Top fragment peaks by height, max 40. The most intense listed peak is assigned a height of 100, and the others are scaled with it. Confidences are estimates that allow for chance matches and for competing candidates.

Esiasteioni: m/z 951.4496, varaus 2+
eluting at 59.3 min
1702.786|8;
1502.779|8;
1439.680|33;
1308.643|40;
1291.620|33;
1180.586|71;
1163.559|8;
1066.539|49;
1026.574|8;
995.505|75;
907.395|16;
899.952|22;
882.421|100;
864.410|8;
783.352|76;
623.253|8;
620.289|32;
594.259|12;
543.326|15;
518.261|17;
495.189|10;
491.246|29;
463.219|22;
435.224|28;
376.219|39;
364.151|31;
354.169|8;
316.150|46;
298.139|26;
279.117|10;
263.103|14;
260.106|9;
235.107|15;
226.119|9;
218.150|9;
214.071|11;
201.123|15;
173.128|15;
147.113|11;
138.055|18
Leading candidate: VTDFMQNAIVYEDGTAK
Chance of being right: 0.99
Modifications: none; Formula: C83H128N20O29S; Mass error: -1.6 ppm; Cleavages seen: 14 of 16; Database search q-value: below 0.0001; Neutral mass: 1900.885 Da
Peak labels:
1702.786|8 (?);
1502.779|8 (?);
1439.680|33 (y13+);
1308.643|40 (y12+);
1291.620|33 (y12-NH3+);
1180.586|71 (y11+);
1163.559|8 (y11-NH3+);
1066.539|49 (y10+);
1026.574|8 (?);
995.505|75 (y9+);
907.395|16 (b8+);
899.952|22 (?);
882.421|100 (y8+);
864.410|8 (y8-H2O+);
783.352|76 (y7+);
623.253|8 (?);
620.289|32 (y6+);
594.259|12 (b5+);
543.326|15 (?);
518.261|17 (?);
495.189|10 (internal TDFM);
491.246|29 (y5+);
463.219|22 (b4+);
435.224|28 (a4+);
376.219|39 (y4+);
364.151|31 (internal TDF);
354.169|8 (?);
316.150|46 (b3+);
298.139|26 (b3-H2O+);
279.117|10 (internal FM);
263.103|14 (internal DF);
260.106|9 (internal MQ);
235.107|15 (internal DF-CO);
226.119|9 (?);
218.150|9 (y2+);
214.071|11 (?);
201.123|15 (b2+);
173.128|15 (a2+);
147.113|11 (y1+);
138.055|18 (?)

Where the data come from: Sample from Maribacter sp. MAR_2009_72. The sample: strain: MAR_2009_72 (DSM 29384); material: cells; medium: HaHa_100V with 0.3 g/L casamino acids; treatment: galactose; dose: 2 g/L; time: harvest at OD600 0.25. The proteins underwent trypsin digestion. Peptides were fragmented with HCD and the spectra were recorded on Q Exactive HF.